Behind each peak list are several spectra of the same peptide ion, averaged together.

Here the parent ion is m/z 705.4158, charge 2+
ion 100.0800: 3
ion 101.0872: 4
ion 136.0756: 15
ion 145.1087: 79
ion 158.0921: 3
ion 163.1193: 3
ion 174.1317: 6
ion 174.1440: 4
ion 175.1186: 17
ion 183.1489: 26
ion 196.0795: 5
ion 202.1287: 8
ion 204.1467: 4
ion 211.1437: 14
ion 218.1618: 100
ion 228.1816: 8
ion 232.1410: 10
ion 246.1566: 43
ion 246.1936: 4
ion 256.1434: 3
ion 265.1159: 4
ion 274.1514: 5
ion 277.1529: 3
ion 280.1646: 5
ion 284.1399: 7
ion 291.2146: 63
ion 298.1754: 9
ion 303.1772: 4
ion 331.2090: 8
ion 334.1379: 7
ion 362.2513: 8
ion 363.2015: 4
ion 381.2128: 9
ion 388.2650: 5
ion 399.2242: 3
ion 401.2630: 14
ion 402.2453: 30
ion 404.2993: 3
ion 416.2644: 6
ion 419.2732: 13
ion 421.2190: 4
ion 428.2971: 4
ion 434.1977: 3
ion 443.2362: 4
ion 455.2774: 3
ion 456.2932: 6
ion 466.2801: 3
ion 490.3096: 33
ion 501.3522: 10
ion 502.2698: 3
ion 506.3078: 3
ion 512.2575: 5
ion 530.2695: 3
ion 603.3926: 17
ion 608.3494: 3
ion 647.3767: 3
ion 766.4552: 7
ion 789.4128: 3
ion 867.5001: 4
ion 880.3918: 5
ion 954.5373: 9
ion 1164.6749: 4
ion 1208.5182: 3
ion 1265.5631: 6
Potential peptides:
1) [+144.1021]-TPLSTYLAQK[+144.1021] [almost certain, 98%]
Calculated mass: 1408.8170 Da
Bond coverage: 8 of 9
Order taken from the database: P2-L3
Explained peaks: imm(Y) 136.0756, cleaved tag 145.1087, int PL-CO 183.1489, int PL 211.1437, a(1) 218.1618, b(1) 246.1566, int TY 265.1159, int YL 277.1529, int PLS-H2O 280.1646, y(1) 291.2146, int PLS 298.1754, int PLST 399.2242, y(2)-H2O 401.2630, y(2)-NH3 402.2453, y(2) 419.2732, a(3) 428.2971, b(3) 456.2932, y(3) 490.3096, y(4) 603.3926, y(5) 766.4552, y(6) 867.5001, y(7) 954.5373, y(9) 1164.6749

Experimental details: Organism: Arabidopsis thaliana. Spectra were acquired by HCD fragmentation.